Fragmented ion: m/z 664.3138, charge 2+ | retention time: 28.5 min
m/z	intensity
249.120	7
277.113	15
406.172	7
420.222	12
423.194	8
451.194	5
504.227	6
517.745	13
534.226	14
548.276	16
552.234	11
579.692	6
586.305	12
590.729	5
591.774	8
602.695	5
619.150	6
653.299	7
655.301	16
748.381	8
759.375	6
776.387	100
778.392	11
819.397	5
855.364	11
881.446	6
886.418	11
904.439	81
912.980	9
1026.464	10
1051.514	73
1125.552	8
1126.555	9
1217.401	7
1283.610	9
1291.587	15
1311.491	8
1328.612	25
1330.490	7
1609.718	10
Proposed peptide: EFFQLDQTGSR, 99%
PTMs: none; Precursor error: -5.6 ppm; Cleavages seen: 5 of 10; Protein: Cleft lip and palate transmembrane 1 (PDIGIT_LOCUS4137, A0A9W4XN31); Location: 291-301; Protein's organism: Periconia digitata; Measured neutral mass: 1326.613 Da
Assignments: 249.120 a2; 277.113 b2; 406.172 b3-H2O; 420.222 y4; 517.745 y9-NH3^2; 534.226 b4-H2O; 548.276 y5; 655.301 p-H2O^2; 759.375 y7-NH3; 776.387 y7; 904.439 y8; 1051.514 y9

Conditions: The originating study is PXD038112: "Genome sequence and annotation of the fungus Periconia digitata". Material from Periconia digitata was analysed. For digestion, trypsin was used. Tandem mass spectra were obtained on timsTOF Pro.